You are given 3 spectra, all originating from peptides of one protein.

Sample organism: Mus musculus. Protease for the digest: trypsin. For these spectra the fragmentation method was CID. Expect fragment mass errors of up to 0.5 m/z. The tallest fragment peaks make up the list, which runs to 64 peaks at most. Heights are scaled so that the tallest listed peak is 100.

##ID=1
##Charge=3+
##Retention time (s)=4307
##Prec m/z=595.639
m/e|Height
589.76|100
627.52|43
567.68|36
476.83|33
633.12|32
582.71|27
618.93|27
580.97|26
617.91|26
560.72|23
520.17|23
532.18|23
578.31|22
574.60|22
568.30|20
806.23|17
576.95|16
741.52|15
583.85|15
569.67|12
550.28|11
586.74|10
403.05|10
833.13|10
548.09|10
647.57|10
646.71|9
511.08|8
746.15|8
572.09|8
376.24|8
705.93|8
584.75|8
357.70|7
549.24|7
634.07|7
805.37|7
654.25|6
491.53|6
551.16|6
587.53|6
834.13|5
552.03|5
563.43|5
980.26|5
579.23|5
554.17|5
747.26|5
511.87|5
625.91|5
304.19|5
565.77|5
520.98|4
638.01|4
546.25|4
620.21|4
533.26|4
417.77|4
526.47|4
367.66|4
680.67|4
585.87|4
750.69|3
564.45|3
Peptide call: [TMT6plex]-SSAVC[Carbamidomethyl]AFSLTDIER, probability 0.99
Fragment matches: {"y2": 304.19, "b7²⁺": 476.83, "b8²⁺": 520.17, "y4": 532.18, "y4 isotope": 533.26, "b9-H2O²⁺": 567.68, "b9²⁺": 576.95, "precursor-H2O³⁺": 589.76, "b10²⁺": 627.52, "y5": 633.12, "y5 isotope": 634.07, "y11-H2O²⁺": 646.71, "b12²⁺": 741.52, "y6": 746.15, "y6 isotope": 747.26, "b6": 805.37, "b13²⁺": 806.23, "y7": 833.13, "y7 isotope": 834.13, "y8": 980.26}

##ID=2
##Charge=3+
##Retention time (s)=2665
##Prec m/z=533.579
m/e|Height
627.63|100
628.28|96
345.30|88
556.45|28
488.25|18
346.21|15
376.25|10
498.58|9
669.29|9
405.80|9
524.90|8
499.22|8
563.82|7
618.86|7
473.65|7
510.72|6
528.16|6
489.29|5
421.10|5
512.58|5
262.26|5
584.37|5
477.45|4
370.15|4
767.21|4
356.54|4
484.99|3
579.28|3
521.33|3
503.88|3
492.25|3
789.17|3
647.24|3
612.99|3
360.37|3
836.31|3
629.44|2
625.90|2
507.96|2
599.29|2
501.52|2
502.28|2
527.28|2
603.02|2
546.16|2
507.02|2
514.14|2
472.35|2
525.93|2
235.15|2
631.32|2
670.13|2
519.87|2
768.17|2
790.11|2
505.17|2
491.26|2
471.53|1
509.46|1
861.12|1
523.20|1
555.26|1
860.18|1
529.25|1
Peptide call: [TMT6plex]-DPHC[Carbamidomethyl]AWDPESR, probability 0.99
Fragment matches: {"y2": 262.26, "b1": 345.30, "b5²⁺": 405.80, "y4": 488.25, "y4 isotope": 489.29, "b6²⁺": 498.58, "b7²⁺": 556.45, "y10²⁺": 627.63, "b9²⁺": 669.29}

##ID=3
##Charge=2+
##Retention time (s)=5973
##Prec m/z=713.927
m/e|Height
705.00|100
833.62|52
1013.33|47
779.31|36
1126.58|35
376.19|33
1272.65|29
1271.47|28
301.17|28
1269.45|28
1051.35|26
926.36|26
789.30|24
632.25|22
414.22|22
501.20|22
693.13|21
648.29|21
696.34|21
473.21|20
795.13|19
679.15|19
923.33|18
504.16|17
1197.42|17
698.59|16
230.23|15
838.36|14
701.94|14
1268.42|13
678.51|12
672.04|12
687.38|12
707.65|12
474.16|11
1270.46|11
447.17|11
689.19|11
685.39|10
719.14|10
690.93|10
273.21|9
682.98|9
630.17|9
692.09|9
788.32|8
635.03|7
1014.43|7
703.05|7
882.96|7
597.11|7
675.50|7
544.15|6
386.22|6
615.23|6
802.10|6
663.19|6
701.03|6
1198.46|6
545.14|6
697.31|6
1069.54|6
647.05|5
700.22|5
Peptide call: [TMT6plex]-ALSFFQQK[TMT6plex], probability 0.99
Fragment matches: {"a1": 273.21, "b1": 301.17, "y1": 376.19, "a2": 386.22, "b2": 414.22, "a3": 473.21, "b3": 501.20, "y2": 504.16, "y3-NH3": 615.23, "b4-H2O": 630.17, "y3": 632.25, "b4": 648.29, "precursor-H2O²⁺": 705.00, "y4": 779.31, "b6": 923.33, "y5": 926.36, "y6": 1013.33, "y6 isotope": 1014.43, "b7": 1051.35, "y7": 1126.58}

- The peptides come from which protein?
  Semaphorin-4A (Sema4a, Q62178).

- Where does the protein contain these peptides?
  ALSFFQQK (52-59), SSAVCAFSLTDIER (335-348), DPHCAWDPESR (511-521).

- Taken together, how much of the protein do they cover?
  Covered residues: 33/760 (4%).